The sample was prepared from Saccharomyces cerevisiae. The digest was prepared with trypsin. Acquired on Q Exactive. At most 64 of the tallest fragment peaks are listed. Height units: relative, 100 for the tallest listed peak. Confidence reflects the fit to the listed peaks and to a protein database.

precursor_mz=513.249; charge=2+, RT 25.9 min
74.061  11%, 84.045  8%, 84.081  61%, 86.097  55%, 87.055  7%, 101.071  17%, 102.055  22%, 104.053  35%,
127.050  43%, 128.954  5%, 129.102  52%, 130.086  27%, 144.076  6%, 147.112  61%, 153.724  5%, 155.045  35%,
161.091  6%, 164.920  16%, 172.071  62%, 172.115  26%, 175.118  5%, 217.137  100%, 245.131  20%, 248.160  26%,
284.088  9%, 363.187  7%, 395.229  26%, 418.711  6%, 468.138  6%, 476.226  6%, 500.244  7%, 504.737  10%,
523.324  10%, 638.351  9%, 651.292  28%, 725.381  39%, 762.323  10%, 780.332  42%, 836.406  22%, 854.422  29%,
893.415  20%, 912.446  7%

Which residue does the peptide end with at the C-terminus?
Lysine, i.e. K.

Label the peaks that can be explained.
y1 147.112; y2 248.160; y3 395.229; y4 523.324; y5 638.351; y6 725.381; y7 854.422; b2 172.071; y1-H2O 129.102; y1-NH3 130.086; y7-H2O 836.406; y7-H2O 2+ 418.711; y8-NH3 2+ 476.226; b2-NH3 155.045; b3-NH3 284.088; a2 144.076; prec-NH3 2+ 504.737; imm T 74.061; imm E-H2O 84.045; imm K-NH3 84.081; imm N 87.055; imm E 102.055

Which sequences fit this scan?
GNESDKFTK [firm, 99%]